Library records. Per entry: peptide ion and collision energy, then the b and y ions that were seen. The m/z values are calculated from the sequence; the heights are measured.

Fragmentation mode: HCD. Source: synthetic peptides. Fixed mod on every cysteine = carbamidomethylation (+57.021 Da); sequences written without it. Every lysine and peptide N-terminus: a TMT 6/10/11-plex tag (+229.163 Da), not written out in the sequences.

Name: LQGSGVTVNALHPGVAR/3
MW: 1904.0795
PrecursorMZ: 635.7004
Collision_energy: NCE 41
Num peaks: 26
175.119 200 y1
246.156 40 y2
250.153 40 y5++
318.682 40 y6++
343.254 140 b1
345.224 20 y3
402.246 100 y4
471.313 140 b2
499.299 999 y5
528.334 90 b3
615.366 190 b4
636.358 300 y6
672.388 619 b5
689.383 10 y14++
749.442 130 y7
771.456 360 b6
820.479 110 y8
830.473 20 b15++
872.504 270 b7
934.522 170 y9
971.572 60 b8
1033.590 40 y10
1085.615 100 b9
1134.638 30 y11
1156.652 60 b10
1269.736 20 b11

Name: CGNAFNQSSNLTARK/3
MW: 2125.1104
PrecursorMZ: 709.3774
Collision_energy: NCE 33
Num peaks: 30
302.211 90 y3++
352.734 67 y4++
376.276 707 y1
390.201 662 b1
409.276 146 y5++
447.222 303 b2
466.298 135 y6++
509.814 101 y7++
553.330 168 y8++
561.265 382 b3
603.414 90 y3
617.359 191 y9++
632.302 999 b4
674.381 404 y10++
747.915 471 y11++
779.371 662 b5
783.433 326 y12++
817.546 67 y5
840.455 236 y13++
868.966 719 y14++
875.928 191 b14++
893.414 370 b6
931.589 79 y6
1018.621 168 y7
1021.472 135 b7
1105.653 135 y8
1195.536 67 b9
1233.711 56 y9
1309.579 67 b10
1347.754 67 y10

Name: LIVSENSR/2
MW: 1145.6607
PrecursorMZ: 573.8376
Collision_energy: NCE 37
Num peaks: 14
175.119 629 y1
262.151 140 y2
343.254 999 b1
376.194 519 y3
456.338 789 b2
505.237 60 y4
555.407 629 b3
592.269 270 y5
642.439 330 b4
691.337 440 y6
771.481 370 b5
804.421 639 y7
885.524 180 b6
972.556 160 b7

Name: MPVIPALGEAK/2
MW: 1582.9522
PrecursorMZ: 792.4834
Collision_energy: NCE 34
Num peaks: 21
361.211 999 b1
376.276 130 y1
447.313 170 y2
457.779 100 y7++
458.263 60 b2
514.321 30 y8++
557.332 290 b3
576.355 40 y3
612.382 50 y10++
633.377 150 y4
670.416 470 b4
746.461 80 y5
817.498 40 y6
838.506 20 b6
914.551 709 y7
951.590 20 b7
1027.635 70 y8
1126.703 10 y9
1137.654 30 b9
1208.691 10 b10
1223.756 350 y10

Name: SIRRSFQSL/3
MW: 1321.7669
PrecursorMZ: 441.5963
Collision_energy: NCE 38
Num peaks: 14
132.102 420 y1
219.134 300 y2
293.697 50 b3++
317.202 170 b1
371.748 80 b4++
415.264 50 b5++
430.286 50 b2
447.251 30 y7++
488.798 999 b6++
503.793 50 y8++
552.827 130 b7++
586.387 30 b3
596.343 30 b8++
737.394 20 y6